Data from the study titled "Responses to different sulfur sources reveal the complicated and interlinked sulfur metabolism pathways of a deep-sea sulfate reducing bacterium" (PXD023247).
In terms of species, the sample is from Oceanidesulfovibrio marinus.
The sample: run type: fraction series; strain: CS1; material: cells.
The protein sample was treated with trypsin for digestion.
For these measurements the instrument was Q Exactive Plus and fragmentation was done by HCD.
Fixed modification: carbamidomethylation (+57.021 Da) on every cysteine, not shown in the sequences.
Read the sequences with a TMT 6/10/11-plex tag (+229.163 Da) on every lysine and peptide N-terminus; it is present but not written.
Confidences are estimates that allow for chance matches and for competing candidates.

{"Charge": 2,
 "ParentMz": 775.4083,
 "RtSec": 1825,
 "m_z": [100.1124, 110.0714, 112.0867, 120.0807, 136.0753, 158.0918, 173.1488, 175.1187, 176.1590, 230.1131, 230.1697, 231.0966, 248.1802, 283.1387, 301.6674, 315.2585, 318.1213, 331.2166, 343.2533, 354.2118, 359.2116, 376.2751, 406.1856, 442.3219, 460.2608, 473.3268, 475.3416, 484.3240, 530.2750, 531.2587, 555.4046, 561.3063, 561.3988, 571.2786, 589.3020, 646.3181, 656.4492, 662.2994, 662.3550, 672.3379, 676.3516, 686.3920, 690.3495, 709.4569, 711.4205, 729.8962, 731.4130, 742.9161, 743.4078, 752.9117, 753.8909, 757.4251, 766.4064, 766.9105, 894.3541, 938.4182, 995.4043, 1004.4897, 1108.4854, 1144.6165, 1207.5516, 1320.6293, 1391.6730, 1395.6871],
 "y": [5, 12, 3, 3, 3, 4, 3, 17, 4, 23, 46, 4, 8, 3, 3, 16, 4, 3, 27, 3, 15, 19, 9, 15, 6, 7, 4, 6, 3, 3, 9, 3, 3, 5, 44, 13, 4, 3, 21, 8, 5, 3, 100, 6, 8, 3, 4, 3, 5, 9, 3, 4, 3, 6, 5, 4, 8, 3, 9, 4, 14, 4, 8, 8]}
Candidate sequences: {"IVLTGCAAEACR": 0.99}
Formula: C61[13C]4H113N18[15N]O20S2
Intensity explained: 31%
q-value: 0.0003
Measured neutral mass: 1548.802 Da
Marked peaks: intact tag 230.1697; b1 343.2533; y1 175.1187; a1 315.2585; b2 442.3219; y11 1207.5516; b3 555.4046; y3 406.1856; y10 1108.4854; y9 995.4043; y8 894.3541; y2-NH3 318.1213; b9 1144.6165; y1-NH3 158.0918; b4 656.4492; imm. R-NH3 112.0867